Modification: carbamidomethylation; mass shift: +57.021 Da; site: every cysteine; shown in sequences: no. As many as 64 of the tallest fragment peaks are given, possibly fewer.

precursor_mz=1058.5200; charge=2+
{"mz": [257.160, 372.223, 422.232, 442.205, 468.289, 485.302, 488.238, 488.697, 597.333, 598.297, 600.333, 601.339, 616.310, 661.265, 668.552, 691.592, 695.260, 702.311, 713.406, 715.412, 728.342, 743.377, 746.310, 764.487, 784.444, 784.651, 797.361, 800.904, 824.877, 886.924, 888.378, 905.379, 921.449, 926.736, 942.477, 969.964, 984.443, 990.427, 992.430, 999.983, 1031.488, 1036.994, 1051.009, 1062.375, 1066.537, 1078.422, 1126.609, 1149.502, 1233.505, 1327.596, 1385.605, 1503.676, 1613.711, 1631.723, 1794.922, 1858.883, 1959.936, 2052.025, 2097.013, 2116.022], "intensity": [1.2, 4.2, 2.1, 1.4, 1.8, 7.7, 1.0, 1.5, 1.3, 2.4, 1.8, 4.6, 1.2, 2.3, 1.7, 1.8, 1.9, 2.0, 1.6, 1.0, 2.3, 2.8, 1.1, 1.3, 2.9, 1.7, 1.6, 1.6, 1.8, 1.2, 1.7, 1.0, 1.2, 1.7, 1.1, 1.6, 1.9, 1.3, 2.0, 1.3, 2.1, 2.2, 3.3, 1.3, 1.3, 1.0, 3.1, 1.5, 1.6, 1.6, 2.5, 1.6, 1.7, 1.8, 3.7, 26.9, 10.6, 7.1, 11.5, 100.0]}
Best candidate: VGTPLM(+15.99)QCSQDVAIDLPQK [0.99]
Molecular formula: C89H150N24O31S2; Precursor error: -4.1 ppm; Bond coverage: 11 of 18; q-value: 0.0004; Measured neutral mass: 2115.025 Da; Order not fixed by the main ion series: V1-G2, P4-L5, M6-Q7, C8-S9, Q10-D11, P17-K19
Peak labels: 372.223 [y3+], 485.302 [y4+], 600.333 [y5+], 713.406 [y6+], 784.444 [y7+], 1126.609 [y10+], 824.877 [y14++], 1858.883 [y16+], 1959.936 [y17+], 468.289 [b5+], 743.377 [b7+], 990.427 [b9+], 1233.505 [b11+], 1631.723 [b15+], 257.160 [y2-H2O+], 921.449 [y16-NH3++], 999.983 [y18-H2O++], 1385.605 [b13-H2O+], 1613.711 [b15-H2O+], 2116.022 [precursor+]

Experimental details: The proteins were cleaved with trypsin. MS used: timsTOF Pro.